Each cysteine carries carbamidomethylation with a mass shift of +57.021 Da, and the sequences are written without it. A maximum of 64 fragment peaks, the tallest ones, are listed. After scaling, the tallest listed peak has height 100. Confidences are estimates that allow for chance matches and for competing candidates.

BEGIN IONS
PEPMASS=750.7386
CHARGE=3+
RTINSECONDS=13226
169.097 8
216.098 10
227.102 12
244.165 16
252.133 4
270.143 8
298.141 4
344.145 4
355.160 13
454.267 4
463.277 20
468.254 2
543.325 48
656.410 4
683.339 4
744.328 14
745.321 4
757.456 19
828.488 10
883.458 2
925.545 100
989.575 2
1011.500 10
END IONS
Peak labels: 543.325 is y(5) | 656.410 is y(6) | 757.456 is y(7) | 828.488 is y(8) | 925.545 is y(9) | 463.277 is y(9)++ | 216.098 is b(2) | 683.339 is b(6) | 883.458 is b(8) | 454.267 is y(9)-H2O++ | 169.097 is internal PA | 227.102 is internal PE | 252.133 is internal PAT-H2O | 270.143 is internal PAT | 344.145 is internal LDD | 355.160 is internal QPE
Best hit: SQPEQLSLLDDVPATLPALSR
Probability: 90%
Modifications: none
Chemical formula: C98H164N26O34
Calculated mass: 2249.1903 Da
Explained intensity: 84%
Species: Pseudomonas putida
Precursor neutral mass: 2249.194 Da
Residues whose order the peaks leave open: S1-Q2, P3-L6, S7-L8, L9-V12, P17-R21

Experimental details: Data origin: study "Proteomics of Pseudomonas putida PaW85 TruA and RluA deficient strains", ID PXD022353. Material from Pseudomonas putida KT2440 was analysed. Conditions of this sample: strain: PaW85 (KT2440 isogenic); material: whole cells; genotype: rluA deletion; medium: M9 glucose + casamino acids; time: mid-log phase. The sample was digested using trypsin. The mass spectrometer used for acquisition was LTQ Orbitrap XL.